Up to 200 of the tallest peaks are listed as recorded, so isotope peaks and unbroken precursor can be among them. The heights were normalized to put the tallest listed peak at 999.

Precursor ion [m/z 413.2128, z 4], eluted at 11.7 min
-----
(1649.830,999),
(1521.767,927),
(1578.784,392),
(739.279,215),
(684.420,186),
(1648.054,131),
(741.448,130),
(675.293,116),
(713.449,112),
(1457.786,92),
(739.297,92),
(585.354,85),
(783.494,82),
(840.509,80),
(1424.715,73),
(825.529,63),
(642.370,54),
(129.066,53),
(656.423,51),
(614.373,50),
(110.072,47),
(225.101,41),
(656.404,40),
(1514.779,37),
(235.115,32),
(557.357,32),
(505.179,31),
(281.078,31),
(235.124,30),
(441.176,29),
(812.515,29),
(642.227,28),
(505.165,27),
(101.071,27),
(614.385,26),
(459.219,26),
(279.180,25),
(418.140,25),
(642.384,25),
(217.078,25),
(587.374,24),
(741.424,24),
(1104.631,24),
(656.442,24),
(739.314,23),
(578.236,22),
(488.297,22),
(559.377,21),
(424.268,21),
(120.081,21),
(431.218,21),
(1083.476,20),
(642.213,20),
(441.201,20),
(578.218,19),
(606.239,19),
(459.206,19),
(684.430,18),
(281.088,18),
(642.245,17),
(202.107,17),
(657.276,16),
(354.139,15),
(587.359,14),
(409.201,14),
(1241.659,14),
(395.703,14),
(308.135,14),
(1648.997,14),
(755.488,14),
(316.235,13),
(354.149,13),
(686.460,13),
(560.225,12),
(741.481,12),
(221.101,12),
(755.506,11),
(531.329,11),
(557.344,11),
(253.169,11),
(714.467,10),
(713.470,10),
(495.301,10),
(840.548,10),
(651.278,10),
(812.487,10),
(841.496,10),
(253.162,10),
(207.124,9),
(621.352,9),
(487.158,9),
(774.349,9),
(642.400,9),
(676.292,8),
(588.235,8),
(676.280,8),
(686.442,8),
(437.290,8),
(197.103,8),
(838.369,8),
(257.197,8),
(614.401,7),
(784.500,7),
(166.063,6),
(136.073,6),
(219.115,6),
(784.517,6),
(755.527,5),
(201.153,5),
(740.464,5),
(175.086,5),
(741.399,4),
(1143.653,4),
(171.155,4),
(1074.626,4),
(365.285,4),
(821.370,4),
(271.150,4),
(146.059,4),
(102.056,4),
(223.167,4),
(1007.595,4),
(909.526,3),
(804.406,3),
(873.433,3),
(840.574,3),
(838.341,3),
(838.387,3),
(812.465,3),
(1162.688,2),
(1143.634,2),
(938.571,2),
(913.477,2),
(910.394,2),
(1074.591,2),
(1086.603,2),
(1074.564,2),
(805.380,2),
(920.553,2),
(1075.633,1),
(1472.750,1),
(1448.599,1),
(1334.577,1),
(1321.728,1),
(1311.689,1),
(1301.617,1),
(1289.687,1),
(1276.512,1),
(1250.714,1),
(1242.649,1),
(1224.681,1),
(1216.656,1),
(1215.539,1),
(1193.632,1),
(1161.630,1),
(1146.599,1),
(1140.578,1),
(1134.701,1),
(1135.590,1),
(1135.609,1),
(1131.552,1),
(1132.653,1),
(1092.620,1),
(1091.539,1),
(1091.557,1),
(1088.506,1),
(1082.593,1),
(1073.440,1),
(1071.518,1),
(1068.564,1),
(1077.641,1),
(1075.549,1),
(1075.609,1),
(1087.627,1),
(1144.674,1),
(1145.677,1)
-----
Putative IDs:
- AGPIRAFVVPHSHM[Oxidation]D (99%)
Calculated mass: 1648.8144 Da
Species: Homo sapiens
Order not shown by the fragments: I4-R5, A6-V8, M14-D15
What each peak is: precursor = 1649.830 | y13 = 1521.767 | y14 = 1578.784 | y6 = 739.279 | PIRAFV internal = 684.420 | PIRAF internal = 585.354 | y12 = 1424.715 | b2 = 129.066 | imm H = 110.072 | y14-CH4SO = 1514.779 | y2 = 281.078 | y4-CH4SO = 441.176 | y5 = 642.227 | y4 = 505.165 | a2 = 101.071 | y3 = 418.140 | y2-CH4SO = 217.078 | y5-CH4SO = 578.236 | IRAF internal = 488.297 | GPIR internal = 424.268 | imm F = 120.081 | PHSHM[Oxidation] internal = 606.239 | PHSH internal = 459.206 | y3-CH4SO = 354.139 | b5 = 495.301 | y4-H2O = 487.158 | y7-CH4SO = 774.349 | y7 = 838.341 | b8 = 812.465 | y10-CH4SO = 1091.539

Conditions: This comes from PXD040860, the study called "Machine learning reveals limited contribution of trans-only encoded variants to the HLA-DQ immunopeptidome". Source species: Homo sapiens. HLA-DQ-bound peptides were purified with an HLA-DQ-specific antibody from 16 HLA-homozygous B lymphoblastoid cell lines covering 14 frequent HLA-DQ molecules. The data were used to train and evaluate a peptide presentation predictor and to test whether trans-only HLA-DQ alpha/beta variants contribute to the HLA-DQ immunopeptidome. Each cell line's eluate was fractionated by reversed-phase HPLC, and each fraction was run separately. Sample details: run type: fraction series; strain: IHW09061; material: HLA-homozygous B lymphoblastoid cells; medium: RPMI with 15% fetal bovine serum and sodium pyruvate; extract: HLA-DQ-bound peptides (SPVL3 antibody affinity eluate); fraction: RP-HPLC fraction 20. No protease step here; the peptides were measured undigested. Analysis was carried out on TripleTOF 5600.